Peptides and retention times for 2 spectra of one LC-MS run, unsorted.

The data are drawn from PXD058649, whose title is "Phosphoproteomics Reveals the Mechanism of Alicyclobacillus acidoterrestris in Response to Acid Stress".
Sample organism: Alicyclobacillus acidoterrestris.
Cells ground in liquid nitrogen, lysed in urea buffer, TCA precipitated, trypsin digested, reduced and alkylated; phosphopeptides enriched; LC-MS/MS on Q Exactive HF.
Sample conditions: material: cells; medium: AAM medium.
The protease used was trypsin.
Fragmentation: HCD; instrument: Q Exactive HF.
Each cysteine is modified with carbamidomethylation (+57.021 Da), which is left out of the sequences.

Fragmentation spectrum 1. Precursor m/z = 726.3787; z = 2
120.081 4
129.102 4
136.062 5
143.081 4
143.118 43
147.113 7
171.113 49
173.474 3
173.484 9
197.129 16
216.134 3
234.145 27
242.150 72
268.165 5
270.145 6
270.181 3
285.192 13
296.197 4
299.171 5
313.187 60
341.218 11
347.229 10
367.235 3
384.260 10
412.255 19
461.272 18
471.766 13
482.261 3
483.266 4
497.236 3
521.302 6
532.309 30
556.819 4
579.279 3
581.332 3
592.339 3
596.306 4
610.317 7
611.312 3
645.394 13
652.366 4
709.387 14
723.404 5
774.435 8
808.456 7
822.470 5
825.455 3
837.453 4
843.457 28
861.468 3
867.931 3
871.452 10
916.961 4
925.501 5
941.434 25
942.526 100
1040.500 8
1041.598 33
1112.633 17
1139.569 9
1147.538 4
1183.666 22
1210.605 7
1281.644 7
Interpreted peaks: 147.113 (y(1)), 234.145 (y(2)), 347.229 (y(3)), 461.272 (y(4)), 532.309 (y(5)), 645.394 (y(6)), 774.435 (y(7)), 941.434 (y(8)), 1040.500 (y(9)), 1139.569 (y(10)), 1210.605 (y(11)), 1281.644 (y(12)), 171.113 (b(2)), 242.150 (b(3)), 313.187 (b(4)), 412.255 (b(5)), 129.102 (y(1)-H2O), 216.134 (y(2)-H2O), 843.457 (y(8)-H3PO4), 942.526 (y(9)-H3PO4), 471.766 (y(9)-H3PO4(2+)), 1041.598 (y(10)-H3PO4), 521.302 (y(10)-H3PO4(2+)), 1112.633 (y(11)-H3PO4), 556.819 (y(11)-H3PO4(2+)), 1183.666 (y(12)-H3PO4), 592.339 (y(12)-H3PO4(2+)), 709.387 (b(8)-H3PO4), 822.470 (b(9)-H3PO4), 143.118 (a(2)), 285.192 (a(4)), 384.260 (a(5)), 143.081 (int. AA), 270.181 (int. AVV), 299.171 (int. IAN), 341.218 (int. VAAV)
First choice: AVAAVVS[Phospho]EIANISK (very high)
RT (min): 51.8

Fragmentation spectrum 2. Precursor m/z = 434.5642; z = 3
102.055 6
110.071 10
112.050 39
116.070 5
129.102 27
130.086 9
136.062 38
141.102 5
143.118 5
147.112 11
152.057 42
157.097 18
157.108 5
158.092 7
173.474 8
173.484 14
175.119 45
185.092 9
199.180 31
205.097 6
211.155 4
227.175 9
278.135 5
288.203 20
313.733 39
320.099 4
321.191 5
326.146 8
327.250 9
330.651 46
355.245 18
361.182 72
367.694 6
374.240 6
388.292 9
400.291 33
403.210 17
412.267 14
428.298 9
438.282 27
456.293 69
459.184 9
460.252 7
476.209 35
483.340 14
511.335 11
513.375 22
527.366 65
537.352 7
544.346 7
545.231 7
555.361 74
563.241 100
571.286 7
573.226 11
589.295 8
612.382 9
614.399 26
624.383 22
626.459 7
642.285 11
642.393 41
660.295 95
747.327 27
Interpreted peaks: 175.119 (y(1)), 361.182 (y(3)), 476.209 (y(4)), 563.241 (y(5)), 660.295 (y(6)), 330.651 (y(6)(2+)), 747.327 (y(7)), 355.245 (b(3)), 456.293 (b(4)), 555.361 (b(5)), 642.393 (b(6)), 157.108 (y(1)-H2O), 158.092 (y(1)-NH3), 459.184 (y(4)-NH3), 545.231 (y(5)-H2O), 642.285 (y(6)-H2O), 438.282 (b(4)-H2O), 537.352 (b(5)-H2O), 624.383 (b(6)-H2O), 327.250 (a(3)), 428.298 (a(4)), 527.366 (a(5)), 614.399 (a(6)), 157.097 (int. SP-CO), 185.092 (int. SP), 102.055 (immonium E)
First choice: RVVTVSPSN[Deamidated]GER (very high)
RT (min): 16.8